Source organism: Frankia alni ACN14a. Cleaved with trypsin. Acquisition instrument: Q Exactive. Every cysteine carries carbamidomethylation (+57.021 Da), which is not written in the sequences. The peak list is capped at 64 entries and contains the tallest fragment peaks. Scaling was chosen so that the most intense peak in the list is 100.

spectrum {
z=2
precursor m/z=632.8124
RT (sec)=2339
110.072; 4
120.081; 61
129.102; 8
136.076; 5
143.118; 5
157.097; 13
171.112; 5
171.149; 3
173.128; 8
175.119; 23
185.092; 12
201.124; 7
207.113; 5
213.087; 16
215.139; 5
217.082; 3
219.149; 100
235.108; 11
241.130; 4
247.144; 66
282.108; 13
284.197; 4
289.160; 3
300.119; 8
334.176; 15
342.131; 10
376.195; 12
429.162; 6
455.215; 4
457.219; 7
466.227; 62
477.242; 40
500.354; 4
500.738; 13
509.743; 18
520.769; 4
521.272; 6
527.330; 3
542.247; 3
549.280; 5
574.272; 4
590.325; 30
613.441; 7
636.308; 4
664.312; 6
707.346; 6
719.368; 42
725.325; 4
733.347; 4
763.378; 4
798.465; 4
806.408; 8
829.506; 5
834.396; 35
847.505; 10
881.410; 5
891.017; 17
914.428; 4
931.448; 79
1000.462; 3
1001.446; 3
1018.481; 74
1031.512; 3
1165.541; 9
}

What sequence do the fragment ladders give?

With a charge of 2+, the precursor at m/z 632.8124 amounts to 1263.610 Da as a neutral molecule.

y series from the C-terminal end, starting value H2O + H+ (19.018):
y1 175.119: +156.101 = R
y2 289.160: +114.041 = N
y3 376.195: +87.035 = S
y4 477.242: +101.047 = T
y5 590.325: +113.083 = L/I
y6 719.368: +129.043 = E
y7 834.396: +115.028 = D
y8 931.448: +97.052 = P
y9 1018.481: +87.033 = S
y10 1165.541: +147.060 = F
Subtracting the last y ion from MH+: 99.08 = V

b series, reading in from the N-terminus, initial value a proton (1.007):
b2 247.144: +246.137 = a gap consistent with F + V
b3 334.176: +87.032 = S

With a calculated mass of 1263.610 Da, VFSPDELTSNR is the matched peptide. Note that the steps do not separate L from I.

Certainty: 99%
Peak assignments: {"175.119": "y1", "289.160": "y2", "376.195": "y3", "477.242": "y4", "590.325": "y5", "719.368": "y6", "834.396": "y7", "931.448": "y8", "466.227": "y8++", "1018.481": "y9", "509.743": "y9++", "1165.541": "y10", "247.144": "b2", "334.176": "b3", "914.428": "y8-NH3", "457.219": "y8-H2O++", "1000.462": "y9-H2O", "1001.446": "y9-NH3", "500.738": "y9-H2O++", "574.272": "y10-H2O++", "219.149": "a2", "157.097": "int. SP-CO", "185.092": "int. SP", "207.113": "int. FS-CO", "213.087": "int. PD", "215.139": "int. LT", "235.108": "int. FS", "282.108": "int. SPD-H2O", "300.119": "int. SPD", "342.131": "int. PDE", "429.162": "int. SPDE", "455.215": "int. PDEL", "120.081": "Imm-F"}